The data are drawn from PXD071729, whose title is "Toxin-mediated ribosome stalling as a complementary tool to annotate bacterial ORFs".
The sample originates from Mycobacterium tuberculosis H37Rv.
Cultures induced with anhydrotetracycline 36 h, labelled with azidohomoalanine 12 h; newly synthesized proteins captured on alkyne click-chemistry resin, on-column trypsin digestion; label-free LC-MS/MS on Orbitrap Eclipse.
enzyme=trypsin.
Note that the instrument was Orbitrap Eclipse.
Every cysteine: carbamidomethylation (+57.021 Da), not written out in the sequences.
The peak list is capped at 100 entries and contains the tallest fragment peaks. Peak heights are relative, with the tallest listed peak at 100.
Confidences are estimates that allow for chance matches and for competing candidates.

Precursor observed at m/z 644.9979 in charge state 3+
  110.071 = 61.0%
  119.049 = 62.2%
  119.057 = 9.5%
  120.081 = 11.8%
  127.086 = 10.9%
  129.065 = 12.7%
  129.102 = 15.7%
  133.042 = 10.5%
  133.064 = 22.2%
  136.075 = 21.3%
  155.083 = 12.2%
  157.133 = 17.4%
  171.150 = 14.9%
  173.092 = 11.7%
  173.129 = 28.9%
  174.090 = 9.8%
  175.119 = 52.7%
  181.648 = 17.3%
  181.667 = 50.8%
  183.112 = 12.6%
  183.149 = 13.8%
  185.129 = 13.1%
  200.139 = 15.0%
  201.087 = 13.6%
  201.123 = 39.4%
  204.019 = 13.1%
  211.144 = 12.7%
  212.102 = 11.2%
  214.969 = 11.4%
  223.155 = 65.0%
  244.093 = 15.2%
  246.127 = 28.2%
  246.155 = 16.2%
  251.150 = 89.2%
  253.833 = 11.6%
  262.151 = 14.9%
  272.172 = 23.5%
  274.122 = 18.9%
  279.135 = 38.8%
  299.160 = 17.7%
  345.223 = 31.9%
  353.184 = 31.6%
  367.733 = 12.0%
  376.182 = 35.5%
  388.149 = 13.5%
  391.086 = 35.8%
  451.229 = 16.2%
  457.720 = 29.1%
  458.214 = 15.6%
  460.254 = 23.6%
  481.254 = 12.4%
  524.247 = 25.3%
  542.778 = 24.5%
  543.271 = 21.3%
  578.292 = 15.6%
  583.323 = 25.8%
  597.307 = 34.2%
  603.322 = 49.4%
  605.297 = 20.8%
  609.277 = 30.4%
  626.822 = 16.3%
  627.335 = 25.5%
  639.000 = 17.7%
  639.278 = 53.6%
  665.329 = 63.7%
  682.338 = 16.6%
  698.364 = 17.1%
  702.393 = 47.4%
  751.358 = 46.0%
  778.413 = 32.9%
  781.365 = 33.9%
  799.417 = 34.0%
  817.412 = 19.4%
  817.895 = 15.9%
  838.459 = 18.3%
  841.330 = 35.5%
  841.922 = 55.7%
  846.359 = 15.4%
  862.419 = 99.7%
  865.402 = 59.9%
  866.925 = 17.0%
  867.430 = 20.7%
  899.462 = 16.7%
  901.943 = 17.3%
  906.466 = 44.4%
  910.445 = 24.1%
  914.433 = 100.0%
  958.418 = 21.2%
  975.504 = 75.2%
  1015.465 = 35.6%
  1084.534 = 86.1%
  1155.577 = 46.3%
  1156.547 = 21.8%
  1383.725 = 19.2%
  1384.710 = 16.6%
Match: HLAEVDLAGLDTTHDVAR, 99%
Modifications: none
Formula: C82H133N25O29
Monoisotopic mass: 1931.9701 Da
Mass error: +0.9 ppm
Protein: Probable amino acid decarboxylase (adi, I6X4K0)
Protein's organism: Mycobacterium tuberculosis
Neutral mass: 1931.972 Da
Peak labels:
- y1, 175.12
- y2, 246.16
- y3, 345.22
- y4, 460.25
- y5, 597.31
- y5++, 299.16
- y6, 698.36
- y7, 799.42
- y8, 914.43
- y8++, 457.72
- y10, 1084.53
- y10++, 542.78
- y11, 1155.58
- y11++, 578.29
- y16++, 841.92
- b2, 251.15
- b4, 451.23
- b6, 665.33
- b7, 778.41
- b9, 906.47
- a2, 223.16
- precursor-H2O+++, 639.00
- imm(H), 110.07